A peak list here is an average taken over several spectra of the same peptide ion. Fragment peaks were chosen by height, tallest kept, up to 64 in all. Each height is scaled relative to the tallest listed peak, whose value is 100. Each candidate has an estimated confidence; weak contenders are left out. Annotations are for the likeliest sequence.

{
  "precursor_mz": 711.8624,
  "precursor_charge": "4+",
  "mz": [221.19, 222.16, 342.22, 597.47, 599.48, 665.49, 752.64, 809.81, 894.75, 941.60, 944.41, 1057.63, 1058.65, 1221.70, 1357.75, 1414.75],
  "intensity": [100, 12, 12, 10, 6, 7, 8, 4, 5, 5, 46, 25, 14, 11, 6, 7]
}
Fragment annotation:
221.19 → a2
597.47 → y5
752.64 → y19+++
944.41 → y8
1057.63 → y9 or b9
1357.75 → y11
1414.75 → y12
Possible peptides:
#1 TFNQVEIKPEMIGHYLAEFSISYK (prob. 90%)
Chemical formula: C132H198N30O38S
Theoretical neutral mass: 2843.4204 Da
Order taken from the database: T1-V5, E6-I12, H14-L16, A17-F19, S20-K24

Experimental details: Sampled organism(s): Zea mays. Fragmentation = HCD. Fragment m/z values are accurate only to about 0.5.